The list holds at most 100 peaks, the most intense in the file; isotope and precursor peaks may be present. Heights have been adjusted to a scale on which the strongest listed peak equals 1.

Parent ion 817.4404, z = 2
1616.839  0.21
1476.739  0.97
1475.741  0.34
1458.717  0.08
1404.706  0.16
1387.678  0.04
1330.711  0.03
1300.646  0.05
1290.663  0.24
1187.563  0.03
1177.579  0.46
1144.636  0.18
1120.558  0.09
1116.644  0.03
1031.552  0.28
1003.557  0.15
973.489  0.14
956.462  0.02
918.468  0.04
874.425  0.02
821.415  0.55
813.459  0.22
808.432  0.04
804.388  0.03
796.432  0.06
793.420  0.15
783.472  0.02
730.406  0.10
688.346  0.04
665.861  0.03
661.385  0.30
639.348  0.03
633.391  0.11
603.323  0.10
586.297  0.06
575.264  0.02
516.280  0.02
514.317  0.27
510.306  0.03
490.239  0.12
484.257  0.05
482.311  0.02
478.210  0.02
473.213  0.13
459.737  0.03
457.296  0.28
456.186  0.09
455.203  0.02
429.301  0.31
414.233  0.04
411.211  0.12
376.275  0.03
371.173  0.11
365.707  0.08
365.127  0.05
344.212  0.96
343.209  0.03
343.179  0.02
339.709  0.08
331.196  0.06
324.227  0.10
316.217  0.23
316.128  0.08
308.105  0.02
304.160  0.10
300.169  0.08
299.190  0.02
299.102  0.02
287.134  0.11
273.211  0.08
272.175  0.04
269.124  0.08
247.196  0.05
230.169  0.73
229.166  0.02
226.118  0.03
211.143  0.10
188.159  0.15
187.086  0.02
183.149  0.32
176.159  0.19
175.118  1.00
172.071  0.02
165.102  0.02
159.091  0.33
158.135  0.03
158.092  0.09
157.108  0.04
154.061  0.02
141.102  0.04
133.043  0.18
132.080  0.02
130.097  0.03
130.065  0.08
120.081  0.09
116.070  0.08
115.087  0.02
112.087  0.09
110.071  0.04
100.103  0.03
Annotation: 112.09 [Imm-R-NH3], 120.08 [Imm-F], 133.04 [Imm-C(cam)], 157.11 [y1-H2O], 158.09 [y1-NH3], 159.09 [Imm-W], 175.12 [y1], 183.15 [internal PI-CO], 211.14 [internal PI], 230.17 [whole tag], 272.18 [internal LW-CO], 287.13 [y2-NH3], 300.17 [internal LW], 304.16 [y2], 308.11 [internal FC(+57.02)], 316.13 [internal WE], 316.22 [a1], 324.23 [internal PIL], 344.21 [b1], 365.13 [internal GFC(+57.02)], 371.17 [internal C(+57.02)PI], 429.30 [a2], 457.30 [b2], 473.21 [y3-NH3], 478.21 [internal IGFC(+57.02)], 484.26 [internal C(+57.02)PIL], 490.24 [y3], 510.31 [internal PILW], 514.32 [b3], 586.30 [y4-NH3], 603.32 [y4], 633.39 [a4], 639.35 [internal PILWE], 661.39 [b4], 793.42 [a5], 796.43 [y6-NH3], 804.39 [b5-NH3], 808.43 [p-H2O++], 813.46 [y6], 821.42 [b5], 918.47 [b6], 956.46 [y7-NH3], 973.49 [y7], 1003.56 [a7], 1031.55 [b7], 1116.64 [a8], 1120.56 [y8], 1144.64 [b8], 1177.58 [y9], 1290.66 [y10], 1330.71 [b9]
Rank 1: (+229.16)-NIGFC(+57.02)PILWER (almost certain, 99%)
Elemental formula: C73[13C]4H117N18[15N]O18S
Monoisotopic mass: 1632.8649 Da
Mass error: +0.8 ppm
Explained intensity: 71%
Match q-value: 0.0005
Protein: SRCR domain-containing protein (NEMVEDRAFT_v1g124706, A7SND8)

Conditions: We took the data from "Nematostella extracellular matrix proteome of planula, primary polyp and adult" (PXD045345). Sample from Nematostella vectensis. The sample: material: decellularized mesoglea (extracellular matrix). The sample was digested using trypsin. Measurements were performed with Q Exactive as the instrument.